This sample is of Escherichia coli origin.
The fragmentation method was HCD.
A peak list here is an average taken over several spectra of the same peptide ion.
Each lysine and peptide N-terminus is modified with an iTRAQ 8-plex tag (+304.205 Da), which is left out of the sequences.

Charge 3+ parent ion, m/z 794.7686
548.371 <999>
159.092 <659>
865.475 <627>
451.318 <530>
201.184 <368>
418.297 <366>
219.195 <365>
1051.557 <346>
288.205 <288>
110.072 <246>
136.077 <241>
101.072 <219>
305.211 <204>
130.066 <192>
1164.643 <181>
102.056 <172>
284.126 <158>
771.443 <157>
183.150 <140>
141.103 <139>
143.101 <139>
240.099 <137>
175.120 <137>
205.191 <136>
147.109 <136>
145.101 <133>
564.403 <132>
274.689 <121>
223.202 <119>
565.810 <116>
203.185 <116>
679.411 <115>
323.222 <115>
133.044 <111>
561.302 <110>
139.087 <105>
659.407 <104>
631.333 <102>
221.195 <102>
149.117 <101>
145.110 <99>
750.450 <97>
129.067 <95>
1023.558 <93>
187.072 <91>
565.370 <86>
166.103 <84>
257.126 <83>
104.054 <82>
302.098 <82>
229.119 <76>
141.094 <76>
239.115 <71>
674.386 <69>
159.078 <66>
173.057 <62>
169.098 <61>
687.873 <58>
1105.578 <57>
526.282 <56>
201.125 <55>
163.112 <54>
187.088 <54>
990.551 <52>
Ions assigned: 451.318 (y1 +K); 548.371 (y2 +P); 274.689 (y2++); 990.551 (y6); 1105.578 (y7 +D); 418.297 (b1 +I); 565.370 (b2 +F); 679.411 (b3 +N); 750.450 (b4 +A); 865.475 (b5 +D); 1051.557 (b6 +W); 1164.643 (b7 +I); 659.407 (y3-NH3); 1023.558 (a6); 159.078 (internal-AD-CO); 173.057 (internal-DG); 187.072 (internal-AD); 201.125 (internal-ID-CO); 229.119 (internal-ID); 257.126 (internal-QQ); 302.098 (internal-DGE); 101.072 (imm(Q)); 102.056 (imm(E)); 159.092 (imm(W)); 305.211 (whole tag)
Peptide: IFNADWIIDGEQQPK
ID confidence: 0.99
Other possibilities: none found
Mods: only the fixed ones
Elemental formula: C95[13C]14H168N26[15N]2O31
Share of listed intensity explained: 52%
Bonds covered: 11 of 14
Order taken from the database: G10-Q13